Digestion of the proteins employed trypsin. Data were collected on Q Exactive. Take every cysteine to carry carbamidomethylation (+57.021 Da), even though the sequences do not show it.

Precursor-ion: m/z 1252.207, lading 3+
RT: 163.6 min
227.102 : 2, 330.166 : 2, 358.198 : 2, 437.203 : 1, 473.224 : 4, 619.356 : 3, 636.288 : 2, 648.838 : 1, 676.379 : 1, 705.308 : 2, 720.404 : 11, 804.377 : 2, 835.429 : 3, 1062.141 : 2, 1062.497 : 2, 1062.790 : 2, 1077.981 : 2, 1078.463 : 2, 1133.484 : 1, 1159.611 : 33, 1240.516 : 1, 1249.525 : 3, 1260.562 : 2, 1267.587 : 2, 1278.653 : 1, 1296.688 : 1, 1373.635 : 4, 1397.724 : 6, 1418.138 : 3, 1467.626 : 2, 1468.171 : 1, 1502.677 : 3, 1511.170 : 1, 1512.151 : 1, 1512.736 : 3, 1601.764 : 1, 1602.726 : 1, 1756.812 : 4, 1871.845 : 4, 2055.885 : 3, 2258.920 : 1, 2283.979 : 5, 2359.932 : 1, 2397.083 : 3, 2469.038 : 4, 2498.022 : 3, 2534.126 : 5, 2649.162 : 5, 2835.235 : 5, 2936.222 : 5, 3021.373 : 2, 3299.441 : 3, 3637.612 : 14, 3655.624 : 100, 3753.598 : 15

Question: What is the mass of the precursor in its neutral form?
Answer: It comes to 3753.599 Da, via (m/z − 1.00728) × 3.

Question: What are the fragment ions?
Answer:
  619.36 y5
  720.40 y6 +T
  835.43 y7 +D
  1159.61 y10 +PNI
  648.84 y11++ +H
  1397.72 y12 +T
  1512.74 y13 +D
  1756.81 y15 +ED
  1871.85 y16 +D
  358.20 b3 +(ac)-TTI
  473.22 b4 +D
  636.29 b5 +Y
  1260.56 b10
  1373.64 b11 +I
  1502.68 b12 +E
  1601.76 b13 +V
  1278.65 y11-H2O
  2055.89 y18-H3PO4
  1077.98 y19-H3PO4++
  2283.98 y20-H3PO4
  2397.08 y21-H3PO4
  2534.13 y22-H3PO4
  1267.59 y22-H3PO4++
  2649.16 y23-H3PO4
  2835.24 y24-H3PO4
  1418.14 y24-H3PO4++
  3021.37 y26-H3PO4
  1511.17 y26-H3PO4++
  3299.44 y28-H3PO4
  227.10 b2-H2O
  705.31 b6-H2O
  804.38 b7-H2O
  2498.02 b21-H3PO4
  1249.53 b21-H3PO4++
  330.17 int TID

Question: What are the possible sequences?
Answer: (ac)-TTIDYSVWDHIEVS(ph)DDEDDTHPNIDTPSLFR
Chance of being right: 0.99

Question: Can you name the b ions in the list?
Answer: b3, b4, b5, b10, b11, b12 and b13.

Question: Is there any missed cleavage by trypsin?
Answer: No missed cleavages.

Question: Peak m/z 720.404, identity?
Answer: The ion at m/z 720.404 is y6, corresponding to the last 6 residues (TPSLFR), charge 1+.

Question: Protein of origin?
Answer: Hsp90 co-chaperone Cdc37 (cdc37, A0A6P6J6Y4, Carassius auratus), residues 2 to 32; number of other genes with the same peptide: 2.